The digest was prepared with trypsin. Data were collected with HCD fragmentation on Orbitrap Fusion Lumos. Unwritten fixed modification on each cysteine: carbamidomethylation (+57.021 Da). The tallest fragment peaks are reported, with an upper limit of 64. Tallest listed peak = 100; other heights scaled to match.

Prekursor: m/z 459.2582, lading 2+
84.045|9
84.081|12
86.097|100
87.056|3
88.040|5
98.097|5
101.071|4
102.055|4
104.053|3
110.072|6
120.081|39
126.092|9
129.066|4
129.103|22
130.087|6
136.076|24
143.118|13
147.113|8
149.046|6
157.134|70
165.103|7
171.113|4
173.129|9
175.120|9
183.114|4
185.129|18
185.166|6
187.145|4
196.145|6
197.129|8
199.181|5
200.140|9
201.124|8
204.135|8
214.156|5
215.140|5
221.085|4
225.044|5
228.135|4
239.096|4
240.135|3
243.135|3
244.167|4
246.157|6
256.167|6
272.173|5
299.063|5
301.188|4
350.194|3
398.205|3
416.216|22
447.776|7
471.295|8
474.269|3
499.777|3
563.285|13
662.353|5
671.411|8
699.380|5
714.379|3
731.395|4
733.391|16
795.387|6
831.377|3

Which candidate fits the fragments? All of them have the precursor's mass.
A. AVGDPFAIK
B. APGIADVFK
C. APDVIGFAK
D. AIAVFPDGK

D, i.e. AIAVFPDGK. Matched fragment ions of the b and y series: 3 for A, 1 for B, 1 for C and 9 for D.

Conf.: 99%
Peak assignments:
- 147.113: y1
- 204.135: y2
- 416.216: y4
- 563.285: y5
- 662.353: y6
- 733.391: y7
- 185.129: b2
- 256.167: b3
- 714.379: b7
- 129.103: y1-18
- 130.087: y1-17
- 398.205: y4-18
- 157.134: a2
- 143.118: internal AV-28
- 171.113: internal AV
- 84.081: immonium K-17
- 86.097: immonium L/I
- 88.040: immonium D
- 120.081: immonium F